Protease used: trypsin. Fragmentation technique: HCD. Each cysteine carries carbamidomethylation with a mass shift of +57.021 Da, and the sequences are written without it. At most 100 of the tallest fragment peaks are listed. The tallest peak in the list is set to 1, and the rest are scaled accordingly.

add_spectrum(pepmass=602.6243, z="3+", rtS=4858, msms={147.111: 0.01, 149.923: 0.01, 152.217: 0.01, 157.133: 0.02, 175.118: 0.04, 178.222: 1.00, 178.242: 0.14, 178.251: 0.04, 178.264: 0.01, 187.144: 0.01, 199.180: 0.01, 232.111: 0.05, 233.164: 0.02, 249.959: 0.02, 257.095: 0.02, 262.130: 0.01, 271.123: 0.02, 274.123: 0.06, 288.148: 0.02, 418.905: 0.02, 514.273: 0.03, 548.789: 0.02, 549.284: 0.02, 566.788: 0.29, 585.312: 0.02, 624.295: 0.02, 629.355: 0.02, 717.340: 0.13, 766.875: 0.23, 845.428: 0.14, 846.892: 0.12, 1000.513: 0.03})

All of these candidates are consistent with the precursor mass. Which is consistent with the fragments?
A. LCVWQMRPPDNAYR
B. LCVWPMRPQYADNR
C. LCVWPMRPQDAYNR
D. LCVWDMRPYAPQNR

D
b and y ions that find a matching peak: 7 for A, 6 for B, 7 for C and 10 for D.

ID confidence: firm, 99%
Ion assignments:
y1 175.118
b2 274.123
int. MR 288.148
y4 514.273
y9(2+) 566.788
y5 585.312
y10(2+) 624.295
y11(2+) 717.340
y12(2+) 766.875
y7 845.428
y13(2+) 846.892